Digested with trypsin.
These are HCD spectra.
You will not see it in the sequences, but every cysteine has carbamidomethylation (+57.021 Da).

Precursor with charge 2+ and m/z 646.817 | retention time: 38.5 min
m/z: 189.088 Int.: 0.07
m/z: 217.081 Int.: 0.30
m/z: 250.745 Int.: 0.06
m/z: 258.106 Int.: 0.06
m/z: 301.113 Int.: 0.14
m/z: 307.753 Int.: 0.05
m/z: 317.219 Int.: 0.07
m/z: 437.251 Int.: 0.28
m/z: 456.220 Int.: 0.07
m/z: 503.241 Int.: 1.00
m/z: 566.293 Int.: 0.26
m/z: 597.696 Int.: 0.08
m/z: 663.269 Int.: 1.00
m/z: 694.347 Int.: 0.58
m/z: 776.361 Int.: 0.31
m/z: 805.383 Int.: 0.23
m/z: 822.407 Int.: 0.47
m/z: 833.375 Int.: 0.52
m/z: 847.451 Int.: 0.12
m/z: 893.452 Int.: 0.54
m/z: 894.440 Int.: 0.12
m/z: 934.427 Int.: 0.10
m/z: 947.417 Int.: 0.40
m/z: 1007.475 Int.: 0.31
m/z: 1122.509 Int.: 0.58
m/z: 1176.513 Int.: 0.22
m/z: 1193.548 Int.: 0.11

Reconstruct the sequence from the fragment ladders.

The neutral mass calculated from the precursor m/z 646.817 and charge 2+ is 1291.619 Da.

y-ion series, C-terminus onward, starting at 19.018 (water plus a proton):
y 437.251: +418.233 = unidentified residues
y 566.293: +129.042 = tentatively E
y 694.347: +128.054 = Q
y 822.407: +128.060 = Q
y 893.452: +71.045 = A
y 1007.475: +114.023 = N
y 1122.509: +115.034 = D
y 1193.548: +71.039 = A
Subtract the last y ion from the whole peptide (MH+): 99.08 = V

Result: VADNAQQ[129.042 Da][418.233 Da], incomplete where a mass is shown.

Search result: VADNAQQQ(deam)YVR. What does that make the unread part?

Q(deam) accounts for the 129.042 gap (calc. 129.043).
YVR accounts for the 418.233 gap (calc. 418.233).
The peptide's calculated mass is 1291.616 Da.

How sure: 0.95
Interpreted peaks: 258.11 [int(QQ(deam))], 301.11 [int(ADN)], 437.25 [y3], 566.29 [y4], 694.35 [y5], 805.38 [y6-NH3], 822.41 [y6], 893.45 [y7], 1007.48 [y8], 1122.51 [y9], 1176.51 [y10-NH3], 1193.55 [y10]